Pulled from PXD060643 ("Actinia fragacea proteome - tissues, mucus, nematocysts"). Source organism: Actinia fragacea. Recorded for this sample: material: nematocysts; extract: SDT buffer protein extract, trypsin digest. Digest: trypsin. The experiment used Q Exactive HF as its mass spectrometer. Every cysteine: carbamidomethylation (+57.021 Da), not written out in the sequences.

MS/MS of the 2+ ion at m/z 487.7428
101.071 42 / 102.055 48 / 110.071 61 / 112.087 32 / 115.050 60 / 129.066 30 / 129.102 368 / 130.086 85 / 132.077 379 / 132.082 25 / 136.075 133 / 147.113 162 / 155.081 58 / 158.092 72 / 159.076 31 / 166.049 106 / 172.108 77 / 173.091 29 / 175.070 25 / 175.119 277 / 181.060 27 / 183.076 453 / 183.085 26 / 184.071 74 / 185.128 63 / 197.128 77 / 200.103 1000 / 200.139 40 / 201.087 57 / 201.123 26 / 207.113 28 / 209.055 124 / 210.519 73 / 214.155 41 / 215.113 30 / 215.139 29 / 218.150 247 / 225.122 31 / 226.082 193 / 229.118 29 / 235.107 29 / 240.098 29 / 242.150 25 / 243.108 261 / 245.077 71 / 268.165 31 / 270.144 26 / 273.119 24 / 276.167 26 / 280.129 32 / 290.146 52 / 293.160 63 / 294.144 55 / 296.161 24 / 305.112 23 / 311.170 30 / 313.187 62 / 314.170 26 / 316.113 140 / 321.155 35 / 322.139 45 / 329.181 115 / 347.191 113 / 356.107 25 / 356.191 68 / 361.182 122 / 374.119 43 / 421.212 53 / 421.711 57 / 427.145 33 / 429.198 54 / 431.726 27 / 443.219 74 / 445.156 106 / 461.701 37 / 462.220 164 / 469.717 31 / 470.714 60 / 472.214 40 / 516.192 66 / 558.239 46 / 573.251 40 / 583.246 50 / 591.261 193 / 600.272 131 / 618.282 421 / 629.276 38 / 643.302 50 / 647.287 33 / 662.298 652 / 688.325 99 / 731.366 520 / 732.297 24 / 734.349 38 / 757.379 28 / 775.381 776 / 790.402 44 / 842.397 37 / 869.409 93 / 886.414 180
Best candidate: AQIAEDEAK
Match confidence: confident
Modifications: none; Calculated mass: 973.4716 Da; Protein: Major antigen-like (LOC116302485, A0A6P8ILG1); Precursor neutral mass: 973.471 Da; Residues whose order the peaks leave open: A1-Q2
Peak annotations:
147.113  y1
218.150  y2
347.191  y3
462.220  y4
591.261  y5
662.298  y6
775.381  y7
200.103  b2
313.187  b3
129.102  y1-H2O
130.086  y1-NH3
200.139  y2-H2O
201.123  y2-NH3
329.181  y3-H2O
573.251  y5-H2O
886.414  y8-NH3
443.219  y8-H2O++
183.076  b2-NH3
296.161  b3-NH3
172.108  a2
173.091  int AE-CO
185.128  int IA
201.087  int AE
214.155  int QI-CO
242.150  int QI
245.077  int ED
314.170  int IAE
316.113  int AED
356.107  int EDE-H2O
374.119  int EDE
429.198  int IAED
445.156  int AEDE
101.071  imm Q
102.055  imm E
Probable co-eluting peptide: NQLEQADR/2 at m/z 487.24, with y1 175.119, b2 243.108, y2 290.146, b3 356.191, y3 361.182, y5 618.282, y6 731.366